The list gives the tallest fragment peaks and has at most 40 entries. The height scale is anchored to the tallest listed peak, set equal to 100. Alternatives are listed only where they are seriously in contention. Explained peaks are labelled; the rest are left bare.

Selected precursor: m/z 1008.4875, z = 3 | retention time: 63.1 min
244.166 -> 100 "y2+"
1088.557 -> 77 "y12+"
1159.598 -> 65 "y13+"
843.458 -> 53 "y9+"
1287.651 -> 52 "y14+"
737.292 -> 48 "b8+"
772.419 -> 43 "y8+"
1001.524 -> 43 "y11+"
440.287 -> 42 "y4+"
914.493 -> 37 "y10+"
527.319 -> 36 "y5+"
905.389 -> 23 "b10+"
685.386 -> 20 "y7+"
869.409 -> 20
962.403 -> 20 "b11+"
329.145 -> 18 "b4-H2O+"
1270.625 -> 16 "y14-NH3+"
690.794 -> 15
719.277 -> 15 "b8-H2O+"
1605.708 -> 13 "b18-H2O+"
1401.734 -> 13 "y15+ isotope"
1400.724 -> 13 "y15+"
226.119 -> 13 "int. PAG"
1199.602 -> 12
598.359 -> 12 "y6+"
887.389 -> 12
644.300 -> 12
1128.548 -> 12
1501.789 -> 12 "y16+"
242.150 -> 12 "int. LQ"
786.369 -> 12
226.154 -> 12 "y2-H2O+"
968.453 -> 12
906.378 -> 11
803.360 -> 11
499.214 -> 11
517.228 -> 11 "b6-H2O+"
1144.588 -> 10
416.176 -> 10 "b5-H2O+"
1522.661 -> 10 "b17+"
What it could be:
* TSSASTSDPAGPSYAAATLQASSAASSASPVPK [confident]
Modifications: none
Monoisotopic mass: 3022.4367 Da
Mass error: +1.3 ppm
Share of listed intensity explained: 85%
Cleavages seen: 17 of 32
Species: Mus musculus
Measured neutral mass: 3022.441 Da
Order not shown by the fragments: T1-D8, P9-A10, P12-A17, P30-V31, P32-K33

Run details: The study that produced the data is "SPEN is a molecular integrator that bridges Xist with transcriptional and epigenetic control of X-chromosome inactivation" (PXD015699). The sample derives from Mus musculus. Experimental condition: material: nuclear extract; extract: GFP-trap immunoprecipitate. Peptides were generated by digestion with trypsin. Spectra were recorded on Q Exactive HF-X using HCD fragmentation.